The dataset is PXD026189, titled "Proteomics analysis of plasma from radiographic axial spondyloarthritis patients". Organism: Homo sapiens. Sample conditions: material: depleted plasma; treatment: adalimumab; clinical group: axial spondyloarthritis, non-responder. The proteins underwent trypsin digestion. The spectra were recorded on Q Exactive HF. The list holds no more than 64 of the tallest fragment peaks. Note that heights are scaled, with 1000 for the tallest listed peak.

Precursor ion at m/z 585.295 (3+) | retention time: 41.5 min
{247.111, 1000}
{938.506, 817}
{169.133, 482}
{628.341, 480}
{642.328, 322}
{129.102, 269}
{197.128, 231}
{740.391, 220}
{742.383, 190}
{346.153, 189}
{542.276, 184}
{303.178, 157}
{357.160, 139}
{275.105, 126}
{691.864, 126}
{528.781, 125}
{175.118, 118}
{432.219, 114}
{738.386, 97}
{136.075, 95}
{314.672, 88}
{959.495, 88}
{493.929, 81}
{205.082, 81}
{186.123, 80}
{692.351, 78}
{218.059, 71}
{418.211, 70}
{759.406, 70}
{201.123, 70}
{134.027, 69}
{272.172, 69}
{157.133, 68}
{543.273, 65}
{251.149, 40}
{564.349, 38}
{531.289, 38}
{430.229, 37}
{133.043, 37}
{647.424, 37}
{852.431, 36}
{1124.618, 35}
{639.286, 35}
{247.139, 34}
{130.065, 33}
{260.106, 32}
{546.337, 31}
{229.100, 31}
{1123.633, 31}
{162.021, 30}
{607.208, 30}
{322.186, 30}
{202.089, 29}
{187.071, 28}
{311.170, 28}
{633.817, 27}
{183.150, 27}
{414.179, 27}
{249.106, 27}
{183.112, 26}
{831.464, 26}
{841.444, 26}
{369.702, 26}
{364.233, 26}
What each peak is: no assignments
Peptide: unassigned
Measured neutral mass: 1752.863 Da